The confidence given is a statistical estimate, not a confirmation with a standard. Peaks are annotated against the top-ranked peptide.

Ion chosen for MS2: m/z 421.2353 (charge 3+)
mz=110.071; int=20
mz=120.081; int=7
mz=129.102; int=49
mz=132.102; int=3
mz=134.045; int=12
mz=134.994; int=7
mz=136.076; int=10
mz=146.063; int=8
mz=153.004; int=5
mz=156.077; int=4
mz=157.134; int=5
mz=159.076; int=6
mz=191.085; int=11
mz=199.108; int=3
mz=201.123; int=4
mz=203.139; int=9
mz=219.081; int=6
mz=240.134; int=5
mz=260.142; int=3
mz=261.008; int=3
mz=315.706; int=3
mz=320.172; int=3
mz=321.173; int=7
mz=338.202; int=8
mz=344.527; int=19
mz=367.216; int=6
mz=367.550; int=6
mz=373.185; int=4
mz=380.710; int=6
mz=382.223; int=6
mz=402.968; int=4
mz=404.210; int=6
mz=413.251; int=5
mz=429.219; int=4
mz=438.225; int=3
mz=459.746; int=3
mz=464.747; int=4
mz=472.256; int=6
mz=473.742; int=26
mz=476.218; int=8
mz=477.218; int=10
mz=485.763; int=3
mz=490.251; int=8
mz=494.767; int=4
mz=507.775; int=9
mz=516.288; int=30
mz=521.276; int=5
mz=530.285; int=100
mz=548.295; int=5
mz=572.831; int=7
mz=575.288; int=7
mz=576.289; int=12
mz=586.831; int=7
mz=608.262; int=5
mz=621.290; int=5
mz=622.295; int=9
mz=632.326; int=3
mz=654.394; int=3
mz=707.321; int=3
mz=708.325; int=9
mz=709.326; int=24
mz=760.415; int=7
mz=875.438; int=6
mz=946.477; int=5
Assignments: y2 at 203.139 | b3 at 373.185 | b6 2+ at 380.710 | b7-H2O 2+ at 429.219 | b7 2+ at 438.225 | b8 2+ at 473.742 | b9-H2O 2+ at 521.276 | b9 2+ at 530.285 | b10 2+ at 586.831 | b5 at 632.326 | b6 at 760.415 | b7 at 875.438 | b8 at 946.477
Suggested sequence: TRDKMKDAIIA
Confidence in the match: 99%
Monoisotopic mass: 1260.6860 Da
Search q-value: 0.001
Neutral mass: 1260.684 Da
Order taken from the database: T1-D3, K4-M5

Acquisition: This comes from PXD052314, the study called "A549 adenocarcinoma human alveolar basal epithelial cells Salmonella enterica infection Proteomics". Species listed for the study: Escherichia coli and Homo sapiens. Recorded for this sample: strain: A549; material: cells. The peptides under study were measured in the absence of a protease digestion step. Instrument: Orbitrap Exploris 480, HCD.